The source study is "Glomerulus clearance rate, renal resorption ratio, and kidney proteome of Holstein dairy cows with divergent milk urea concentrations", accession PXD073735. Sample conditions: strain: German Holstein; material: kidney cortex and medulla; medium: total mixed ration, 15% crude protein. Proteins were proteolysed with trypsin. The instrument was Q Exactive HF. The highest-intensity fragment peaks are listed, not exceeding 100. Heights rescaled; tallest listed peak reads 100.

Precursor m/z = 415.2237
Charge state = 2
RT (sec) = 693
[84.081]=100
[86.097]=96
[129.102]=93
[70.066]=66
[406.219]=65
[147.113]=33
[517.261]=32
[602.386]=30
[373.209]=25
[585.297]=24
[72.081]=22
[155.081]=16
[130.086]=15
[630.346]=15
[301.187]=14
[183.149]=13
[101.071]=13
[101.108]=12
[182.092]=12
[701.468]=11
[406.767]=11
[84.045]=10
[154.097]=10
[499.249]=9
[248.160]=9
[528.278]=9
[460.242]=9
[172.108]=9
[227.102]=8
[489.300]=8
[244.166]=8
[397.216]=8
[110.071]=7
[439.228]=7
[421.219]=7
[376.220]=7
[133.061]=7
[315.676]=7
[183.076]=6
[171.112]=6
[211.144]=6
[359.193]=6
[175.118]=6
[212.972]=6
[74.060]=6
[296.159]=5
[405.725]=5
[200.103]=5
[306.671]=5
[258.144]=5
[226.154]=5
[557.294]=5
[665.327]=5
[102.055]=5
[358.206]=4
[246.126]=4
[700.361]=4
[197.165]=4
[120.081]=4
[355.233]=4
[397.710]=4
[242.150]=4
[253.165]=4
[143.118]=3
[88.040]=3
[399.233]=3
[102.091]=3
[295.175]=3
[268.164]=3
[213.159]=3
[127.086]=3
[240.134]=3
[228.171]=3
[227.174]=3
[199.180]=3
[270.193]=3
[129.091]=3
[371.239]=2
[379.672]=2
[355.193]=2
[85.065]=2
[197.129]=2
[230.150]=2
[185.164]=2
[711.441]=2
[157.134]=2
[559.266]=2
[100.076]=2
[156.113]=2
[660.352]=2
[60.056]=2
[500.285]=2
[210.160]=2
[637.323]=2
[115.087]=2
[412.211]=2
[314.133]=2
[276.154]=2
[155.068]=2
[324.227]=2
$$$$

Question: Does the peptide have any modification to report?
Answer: No modification to report.

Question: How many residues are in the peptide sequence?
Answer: 8 residues.

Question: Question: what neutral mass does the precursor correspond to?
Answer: Taking the proton mass 1.00728 off the m/z and then multiplying by 2 gives 828.433 Da.

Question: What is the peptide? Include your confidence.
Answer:
#1 QALGSPEK 0.99

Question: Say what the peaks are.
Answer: 70.07 is imm P, 84.05 is imm E-18, 84.08 is imm K-17, 86.10 is imm L/I, 101.07 is a1, 101.11 is imm K, 102.06 is imm E, 129.10 is y1-18, 130.09 is y1-17, 143.12 is int. LG-28, 147.11 is y1, 171.11 is int. LG, 172.11 is a2, 182.09 is b2-18, 183.08 is b2-17, 200.10 is b2, 227.10 is int. PE, 242.15 is int. ALG, 258.14 is y2-18, 276.15 is y2, 295.18 is b3-18, 296.16 is b3-17, 306.67 is y6-18^2, 314.13 is int. SPE, 315.68 is y6^2, 355.19 is y3-18, 373.21 is y3, 406.22 is precursor-18^2, 439.23 is b5-18, 460.24 is y4, 499.25 is y5-18, 517.26 is y5, 630.35 is y6, 665.33 is b7-18